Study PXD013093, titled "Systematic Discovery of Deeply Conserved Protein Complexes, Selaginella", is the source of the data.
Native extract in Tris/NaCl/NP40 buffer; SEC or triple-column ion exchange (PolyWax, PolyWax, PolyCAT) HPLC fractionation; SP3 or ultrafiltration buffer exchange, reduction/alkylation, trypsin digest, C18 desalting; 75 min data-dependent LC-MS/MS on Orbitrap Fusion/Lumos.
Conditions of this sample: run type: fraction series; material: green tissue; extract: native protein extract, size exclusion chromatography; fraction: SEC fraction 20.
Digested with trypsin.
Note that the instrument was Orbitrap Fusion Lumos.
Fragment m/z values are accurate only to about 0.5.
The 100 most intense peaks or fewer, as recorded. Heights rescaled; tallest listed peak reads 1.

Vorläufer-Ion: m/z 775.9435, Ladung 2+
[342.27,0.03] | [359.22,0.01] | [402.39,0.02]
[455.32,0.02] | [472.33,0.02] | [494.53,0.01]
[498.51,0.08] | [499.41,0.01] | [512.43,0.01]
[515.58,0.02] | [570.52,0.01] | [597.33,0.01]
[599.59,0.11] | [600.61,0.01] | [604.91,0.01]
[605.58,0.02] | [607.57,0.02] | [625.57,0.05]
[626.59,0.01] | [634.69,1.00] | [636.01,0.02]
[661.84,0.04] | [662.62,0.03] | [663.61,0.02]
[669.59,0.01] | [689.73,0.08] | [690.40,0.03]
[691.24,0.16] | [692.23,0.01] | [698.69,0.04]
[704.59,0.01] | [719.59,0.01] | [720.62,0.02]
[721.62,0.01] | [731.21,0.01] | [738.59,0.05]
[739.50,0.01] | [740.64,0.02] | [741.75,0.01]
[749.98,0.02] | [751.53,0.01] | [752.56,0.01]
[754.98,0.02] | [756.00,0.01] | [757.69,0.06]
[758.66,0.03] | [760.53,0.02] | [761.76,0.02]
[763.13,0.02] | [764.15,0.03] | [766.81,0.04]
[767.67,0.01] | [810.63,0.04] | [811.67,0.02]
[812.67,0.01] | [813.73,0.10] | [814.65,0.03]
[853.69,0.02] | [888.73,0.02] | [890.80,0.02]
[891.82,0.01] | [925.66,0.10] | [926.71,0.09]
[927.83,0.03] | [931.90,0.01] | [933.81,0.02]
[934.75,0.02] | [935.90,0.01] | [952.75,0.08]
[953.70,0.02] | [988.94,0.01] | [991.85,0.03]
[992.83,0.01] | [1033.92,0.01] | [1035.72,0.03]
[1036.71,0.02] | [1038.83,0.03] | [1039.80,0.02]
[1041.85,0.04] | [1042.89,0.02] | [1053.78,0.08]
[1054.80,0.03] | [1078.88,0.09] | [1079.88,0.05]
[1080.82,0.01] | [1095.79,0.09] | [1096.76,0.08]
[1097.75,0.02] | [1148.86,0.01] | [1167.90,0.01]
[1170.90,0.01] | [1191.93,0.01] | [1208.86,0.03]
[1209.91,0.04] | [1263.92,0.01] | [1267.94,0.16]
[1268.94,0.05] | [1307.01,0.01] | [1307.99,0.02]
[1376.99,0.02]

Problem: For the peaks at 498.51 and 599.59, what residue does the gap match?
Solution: For a gap of 101.08, the match is threonine (T), with residue mass 101.05.

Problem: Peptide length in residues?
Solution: It has 14 residues.

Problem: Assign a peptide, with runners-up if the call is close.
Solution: GLLPEDIDVTPLLR (confidence 99%)

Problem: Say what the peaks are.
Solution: 634.69 y11++ | 691.24 y12++ | 1267.94 y11 | 599.59 y5 | 813.73 y7 | 498.51 y4 | 1053.78 b10 | 952.75 b9 | 625.57 b6 | 1268.94 y11 13C | 738.59 b7 | 1041.85 y9 | 698.69 y6 | 814.65 y7 13C | 1035.72 b10-H2O | 1054.80 b10 13C | 934.75 b9-H2O | 1042.89 y9 13C | 953.70 b9 13C | 1036.71 b10-H2O 13C | 600.61 y5 13C | 626.59 b6 13C | 739.50 b7 13C | 499.41 y4 13C | 935.90 b9-H2O 13C

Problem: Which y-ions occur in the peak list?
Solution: y4, y5, y6, y7, y9, y11 and y12.

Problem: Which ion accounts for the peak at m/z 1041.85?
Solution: Ion: y9. m/z: 1041.85. Corresponds to the last 9 residues (DIDVTPLLR), charge 1+.

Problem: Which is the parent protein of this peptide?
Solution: Uncharacterized protein AMP1B-2 (AMP1B-2, D8RA58), residues 579 to 592; number of other genes with the same peptide: 1.

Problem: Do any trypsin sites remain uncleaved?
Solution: No missed sites.